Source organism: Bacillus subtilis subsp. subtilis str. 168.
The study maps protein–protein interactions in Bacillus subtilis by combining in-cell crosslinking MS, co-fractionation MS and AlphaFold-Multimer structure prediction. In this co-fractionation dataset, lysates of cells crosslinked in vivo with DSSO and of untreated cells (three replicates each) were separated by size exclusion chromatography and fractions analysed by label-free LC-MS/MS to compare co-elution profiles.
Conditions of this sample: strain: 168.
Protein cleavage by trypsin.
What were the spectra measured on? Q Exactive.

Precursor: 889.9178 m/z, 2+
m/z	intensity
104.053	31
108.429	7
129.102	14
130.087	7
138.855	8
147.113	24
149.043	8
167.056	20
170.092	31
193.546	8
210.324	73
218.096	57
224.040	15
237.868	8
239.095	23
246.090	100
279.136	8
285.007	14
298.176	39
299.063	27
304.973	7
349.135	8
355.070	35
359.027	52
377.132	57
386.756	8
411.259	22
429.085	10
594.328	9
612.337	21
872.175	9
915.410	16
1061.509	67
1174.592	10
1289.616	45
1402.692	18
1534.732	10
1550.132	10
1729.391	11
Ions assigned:
* 246.090 = b2
* 1061.509 = y10
* 377.132 = b3
* 218.096 = a2
* 1289.616 = y12
* 104.053 = imm(M)
* 147.113 = y1
* 1402.692 = y13
* 129.102 = y1-H2O
* 1174.592 = y11
* 349.135 = a3
* 130.087 = y1-NH3
Assignment: NMMIDIGADDKEDAIK, probability 0.90
Modified residues: none; Monoisotopic mass: 1777.8226 Da; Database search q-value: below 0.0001; Protein: Putative aminopeptidase YtoP (ytoP, O34924); Location: 135-150; Observed mass: 1777.821 Da